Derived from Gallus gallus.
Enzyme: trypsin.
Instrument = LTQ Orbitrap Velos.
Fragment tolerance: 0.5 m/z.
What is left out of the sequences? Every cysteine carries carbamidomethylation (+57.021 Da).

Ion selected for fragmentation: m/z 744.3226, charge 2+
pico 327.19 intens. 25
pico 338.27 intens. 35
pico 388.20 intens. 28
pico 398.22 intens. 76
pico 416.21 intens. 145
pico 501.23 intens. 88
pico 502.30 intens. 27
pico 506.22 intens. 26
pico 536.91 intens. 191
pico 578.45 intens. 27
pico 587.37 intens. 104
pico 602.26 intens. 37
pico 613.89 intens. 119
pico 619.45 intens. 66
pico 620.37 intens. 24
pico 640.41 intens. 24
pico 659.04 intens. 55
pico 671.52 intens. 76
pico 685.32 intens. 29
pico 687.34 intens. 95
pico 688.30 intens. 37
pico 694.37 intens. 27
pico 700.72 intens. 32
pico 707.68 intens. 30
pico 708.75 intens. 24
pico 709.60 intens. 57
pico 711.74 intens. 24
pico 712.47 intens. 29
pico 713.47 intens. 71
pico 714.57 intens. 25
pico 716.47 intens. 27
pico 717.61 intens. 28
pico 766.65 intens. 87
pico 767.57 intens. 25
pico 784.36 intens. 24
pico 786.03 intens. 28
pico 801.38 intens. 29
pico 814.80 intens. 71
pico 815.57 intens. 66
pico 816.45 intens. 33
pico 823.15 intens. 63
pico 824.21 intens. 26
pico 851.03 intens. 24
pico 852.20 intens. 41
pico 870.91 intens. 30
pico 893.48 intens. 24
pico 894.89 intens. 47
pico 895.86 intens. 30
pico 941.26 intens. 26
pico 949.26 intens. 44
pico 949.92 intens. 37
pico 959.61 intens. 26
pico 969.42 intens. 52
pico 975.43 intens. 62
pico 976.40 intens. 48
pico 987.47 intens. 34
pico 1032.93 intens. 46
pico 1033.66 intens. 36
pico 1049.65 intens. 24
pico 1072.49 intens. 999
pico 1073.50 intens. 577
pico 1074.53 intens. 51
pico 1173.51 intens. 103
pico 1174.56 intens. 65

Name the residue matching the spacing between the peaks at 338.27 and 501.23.
Difference 162.96, in line with tyrosine (Y) (residue mass 163.06).

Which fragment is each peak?
338.27 [y2 +YR], 501.23 [y3 +Y], 687.34 [y4 +W], 975.43 [y6 +CQ], 1072.49 [y7 +P], 536.91 [y7++], 1173.51 [y8 +T], 587.37 [y8++], 416.21 [b5], 801.38 [b8 +PCQ], 987.47 [b9 +W], 613.89 [y9-H2O++], 398.22 [b5-H2O], 784.36 [b8-NH3], 969.42 [b9-H2O], 388.20 [a5], 502.30 [y3 isotope], 688.30 [y4 isotope], 976.40 [y6 isotope], 1073.50 [y7 isotope], 1174.56 [y8 isotope]

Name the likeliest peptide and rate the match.
GADATPCQWYYR
Confidence: confident, 99%

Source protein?
Cytochrome c oxidase subunit 6B1 (LOC121108888, A0A8V0X6I3), residues 141 to 152.

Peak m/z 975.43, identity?
The identity of the m/z 975.43 peak is y6: the last 6 residues (CQWYYR), charge 1+.